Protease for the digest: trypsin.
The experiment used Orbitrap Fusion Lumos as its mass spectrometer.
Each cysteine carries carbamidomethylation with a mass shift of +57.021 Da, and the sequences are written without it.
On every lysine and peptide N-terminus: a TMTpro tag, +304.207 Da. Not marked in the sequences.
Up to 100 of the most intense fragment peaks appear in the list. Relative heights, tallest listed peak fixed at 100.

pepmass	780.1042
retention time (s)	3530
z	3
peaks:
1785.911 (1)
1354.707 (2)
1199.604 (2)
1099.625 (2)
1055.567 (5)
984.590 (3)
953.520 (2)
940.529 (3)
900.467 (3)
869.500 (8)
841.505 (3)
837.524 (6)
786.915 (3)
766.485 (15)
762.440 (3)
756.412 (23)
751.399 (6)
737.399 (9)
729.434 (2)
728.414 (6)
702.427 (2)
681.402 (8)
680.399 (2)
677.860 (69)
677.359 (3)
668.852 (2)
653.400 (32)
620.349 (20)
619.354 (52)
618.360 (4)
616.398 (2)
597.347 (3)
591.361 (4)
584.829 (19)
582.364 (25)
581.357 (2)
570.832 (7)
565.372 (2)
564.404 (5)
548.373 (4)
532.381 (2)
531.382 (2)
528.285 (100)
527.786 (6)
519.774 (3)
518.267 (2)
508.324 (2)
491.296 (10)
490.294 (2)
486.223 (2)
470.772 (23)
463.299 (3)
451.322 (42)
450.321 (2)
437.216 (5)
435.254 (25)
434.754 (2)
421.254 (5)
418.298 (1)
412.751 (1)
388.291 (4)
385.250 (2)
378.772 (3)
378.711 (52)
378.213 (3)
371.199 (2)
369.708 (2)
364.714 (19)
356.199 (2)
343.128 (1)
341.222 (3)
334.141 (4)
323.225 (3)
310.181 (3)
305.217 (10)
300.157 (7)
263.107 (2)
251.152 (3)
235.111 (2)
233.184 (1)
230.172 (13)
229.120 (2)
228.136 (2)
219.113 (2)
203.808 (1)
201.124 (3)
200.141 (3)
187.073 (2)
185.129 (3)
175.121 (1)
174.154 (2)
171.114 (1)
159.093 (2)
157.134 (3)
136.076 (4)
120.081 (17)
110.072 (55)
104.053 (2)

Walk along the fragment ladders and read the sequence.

The precursor sits at m/z 780.1042 with charge 3+, so the neutral mass is 2337.291 Da.

y ladder (C-terminus first), start = water + proton (19.018):
y1 451.322: +432.304 = K(+304.21)
y2 582.364: +131.042 = M
y3 653.400: +71.036 = A
y4 766.485: +113.085 = L/I
y5 837.524: +71.039 = A
y6 984.590: +147.066 = F
y7 1099.625: +115.035 = D
Subtracting the last y ion from MH+: 1238.67 = a gap of unknown composition

b ions, from the N-terminus, starting at a proton (1.007):
b1 491.296: +490.289 = W with the terminal +304.21
b2 619.354: +128.058 = Q
b3 756.412: +137.058 = H
b4 869.500: +113.088 = L/I
b5 940.529: +71.029 = A
b6 1055.567: +115.038 = D
b 1354.707: +299.140 = a gap of unknown composition

The complement of y 1099.625 lies 184.11 from b 1055.567: possibly A + L/I

That gives WQHLAD<gap 184.11>DFALAMK; these steps do not settle the rest. Any L could be I.

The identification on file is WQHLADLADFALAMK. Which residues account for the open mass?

LA weighs 184.121, for the gap of 184.11.
Total: 2337.280 Da calculated, 2337.291 Da from the precursor.

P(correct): 99%
Ions assigned: 104.053 imm(M) | 110.072 imm(H) | 120.081 imm(F) | 157.134 int. LA-28 | 159.093 imm(W) | 185.129 int. LA | 187.073 int. AD | 201.124 int. DL-28 | 219.113 int. FA | 229.120 int. DL | 251.152 int. HL | 300.157 int. LAD | 305.217 intact tag | 334.141 int. ADF | 369.708 b3-18^2+ | 378.711 b3^2+ | 435.254 b4^2+ | 437.216 int. HLAD | 451.322 y1 | 463.299 a1 | 470.772 b5^2+ | 491.296 b1 | 519.774 b6-17^2+ | 528.285 b6^2+ | 582.364 y2 | 584.829 b7^2+ | 591.361 a2 | 619.354 b2 | 620.349 b8^2+ | 653.400 y3 | 668.852 b9-18^2+ | 677.860 b9^2+ | 728.414 a3 | 751.399 b10^2+ | 756.412 b3 | 766.485 y4 | 786.915 b11^2+ | 837.524 y5 | 841.505 a4 | 869.500 b4 | 940.529 b5 | 984.590 y6 | 1055.567 b6 | 1099.625 y7 | 1354.707 b9